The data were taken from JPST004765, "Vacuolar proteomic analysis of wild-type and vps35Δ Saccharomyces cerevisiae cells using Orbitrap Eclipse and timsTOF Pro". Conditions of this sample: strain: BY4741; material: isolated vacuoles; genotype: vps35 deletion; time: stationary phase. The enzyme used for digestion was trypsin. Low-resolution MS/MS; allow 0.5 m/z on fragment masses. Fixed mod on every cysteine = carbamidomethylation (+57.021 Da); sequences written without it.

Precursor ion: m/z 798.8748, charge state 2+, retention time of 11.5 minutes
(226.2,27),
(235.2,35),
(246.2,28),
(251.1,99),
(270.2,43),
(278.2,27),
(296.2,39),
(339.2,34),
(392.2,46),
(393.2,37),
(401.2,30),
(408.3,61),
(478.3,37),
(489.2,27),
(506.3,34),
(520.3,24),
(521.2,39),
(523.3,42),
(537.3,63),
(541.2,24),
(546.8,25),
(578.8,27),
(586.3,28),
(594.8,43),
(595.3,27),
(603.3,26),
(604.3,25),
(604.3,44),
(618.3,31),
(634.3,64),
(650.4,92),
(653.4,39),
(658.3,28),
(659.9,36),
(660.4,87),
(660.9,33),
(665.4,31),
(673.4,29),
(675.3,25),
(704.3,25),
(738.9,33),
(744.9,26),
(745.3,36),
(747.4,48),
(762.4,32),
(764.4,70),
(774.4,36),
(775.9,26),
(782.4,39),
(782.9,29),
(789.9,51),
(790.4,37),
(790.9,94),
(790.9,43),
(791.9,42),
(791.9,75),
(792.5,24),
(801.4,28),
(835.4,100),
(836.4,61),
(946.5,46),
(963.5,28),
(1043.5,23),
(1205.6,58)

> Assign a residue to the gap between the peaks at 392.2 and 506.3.
With a residue mass of 114.0, asparagine (N) matches the gap of 114.1.

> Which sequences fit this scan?
DYLNQQANNQFNK, probability 99%

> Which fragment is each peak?
408.3 (y(3)+), 650.4 (y(5)+), 764.4 (y(6)+), 835.4 (y(7)+), 963.5 (y(8)+), 1205.6 (y(10)+), 603.3 (y(10)++), 659.9 (y(11)++), 392.2 (b(3)+), 506.3 (b(4)+), 634.3 (b(5)+), 762.4 (b(6)+), 489.2 (b(4)-NH3+), 1043.5 (b(9)-H2O+), 251.1 (a(2)+), 478.3 (a(4)+), 789.9 (precursor-H2O++), 836.4 (y(7)+ isotope)

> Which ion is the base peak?
The ion at m/z 835.4 is y(7)+, corresponding to the last 7 residues (ANNQFNK), charge 1+.

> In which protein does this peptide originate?
Suppressor protein STM1 (STM1, P39015), residues 153 to 165.

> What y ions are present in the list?
y3, y5, y6, y7, y8, y10 and y11.

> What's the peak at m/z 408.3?
m/z 408.3 is labelled y(3)+, which refers to the last 3 residues (FNK), charge 1+.